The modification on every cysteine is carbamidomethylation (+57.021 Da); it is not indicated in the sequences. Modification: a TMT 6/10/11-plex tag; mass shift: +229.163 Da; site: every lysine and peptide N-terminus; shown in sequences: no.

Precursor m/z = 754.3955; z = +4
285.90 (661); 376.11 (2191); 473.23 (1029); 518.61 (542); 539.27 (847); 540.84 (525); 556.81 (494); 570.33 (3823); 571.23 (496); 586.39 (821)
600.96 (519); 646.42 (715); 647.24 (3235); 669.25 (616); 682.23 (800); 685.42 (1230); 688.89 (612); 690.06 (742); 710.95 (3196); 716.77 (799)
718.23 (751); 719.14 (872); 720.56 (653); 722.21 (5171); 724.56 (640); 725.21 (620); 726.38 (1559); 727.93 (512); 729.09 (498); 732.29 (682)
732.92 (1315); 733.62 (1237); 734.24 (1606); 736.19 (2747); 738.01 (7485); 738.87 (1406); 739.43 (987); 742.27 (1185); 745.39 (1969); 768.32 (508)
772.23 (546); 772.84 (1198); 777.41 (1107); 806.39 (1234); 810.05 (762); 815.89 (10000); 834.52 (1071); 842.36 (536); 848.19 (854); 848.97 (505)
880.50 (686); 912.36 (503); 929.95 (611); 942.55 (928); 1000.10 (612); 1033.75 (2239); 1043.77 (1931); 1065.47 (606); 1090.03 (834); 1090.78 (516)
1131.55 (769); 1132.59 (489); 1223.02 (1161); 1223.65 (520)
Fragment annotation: b19+++ 815.89 | b11-H2O++ 722.21 | y3+ 570.33 | b16++ 1033.75 | y1+ 376.11 | y16++ 1043.77 | b4+ 685.42 | b18+++ 772.84 | b19++ or y19++ 1223.02 | y11++ or y18+++ 777.41 | y12++ 834.52 | y2+ 473.23 | y14++ 942.55 | b20+++ 848.19 | b17++ 1090.03 | b8+ 1131.55 | y15++ 1000.10 | b8+ 13C 1132.59
Top hit: LDLNMLSDSENPQHLELHEPPK [firm, 99%]
Modified residues: only the fixed ones
Calculated monoisotopic mass: 3013.5585 Da
Error: -1.8 ppm
Explained intensity: 42%
Backbone bonds with an ion: 11 of 21
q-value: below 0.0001
From protein: Protein piccolo (Pclo, Q9QYX7)
Precursor neutral mass: 3013.553 Da

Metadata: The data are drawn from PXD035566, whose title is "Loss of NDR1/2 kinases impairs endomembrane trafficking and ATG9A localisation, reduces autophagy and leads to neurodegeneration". This one is from Mus musculus. The sample: strain: C57BL/6J background; material: hippocampus; time: postnatal day 20; extract: total proteome (phospho-enrichment flow-through), high-pH reversed-phase fraction; tmt mix: 5 control and 5 Ndr1/2 double knockout hippocampi; fraction: high-pH fraction 4. Cleavage enzyme: trypsin. These are CID spectra acquired on Orbitrap Eclipse. Fragments were measured at unit resolution, so match them within 0.5 m/z.